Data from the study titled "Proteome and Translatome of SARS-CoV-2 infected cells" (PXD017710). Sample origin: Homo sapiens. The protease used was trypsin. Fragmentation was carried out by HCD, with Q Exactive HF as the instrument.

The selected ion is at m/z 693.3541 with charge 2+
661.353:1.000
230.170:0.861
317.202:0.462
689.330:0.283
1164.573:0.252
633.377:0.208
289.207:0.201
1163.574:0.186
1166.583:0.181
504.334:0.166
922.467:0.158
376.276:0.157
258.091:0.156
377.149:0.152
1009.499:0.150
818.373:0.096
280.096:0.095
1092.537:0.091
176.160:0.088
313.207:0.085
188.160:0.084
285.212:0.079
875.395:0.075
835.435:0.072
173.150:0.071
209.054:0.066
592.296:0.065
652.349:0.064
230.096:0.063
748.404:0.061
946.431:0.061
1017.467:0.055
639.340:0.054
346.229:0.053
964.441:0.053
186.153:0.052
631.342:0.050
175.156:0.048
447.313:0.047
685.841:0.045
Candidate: [TMT6plex]-M[Oxidation]SSSDEGAK[TMT6plex]
Estimated confidence: confident, 99%
PTMs: a TMT 6/10/11-plex tag on the N-terminus, oxidation on M1 and a TMT 6/10/11-plex tag on K9; Formula: C50[13C]8H98N12[15N]2O22S; Cleavages seen: 8 of 8; Protein: Sialidase-1 (NEU1, Q99519); Position in protein: 99-107; Organism: Homo sapiens; Precursor neutral mass: 1384.694 Da; Order not fixed by the main ion series: none
Matched peaks: 230.170 tag ion, 376.276 y(1), 447.313 y(2), 504.334 y(3), 633.377 y(4), 661.353 parent-CH4SO++, 689.330 b(5)-CH4SO, 748.404 y(5), 818.373 b(6)-CH4SO, 835.435 y(6), 875.395 b(7)-CH4SO, 922.467 y(7), 946.431 b(8)-CH4SO, 1009.499 y(8)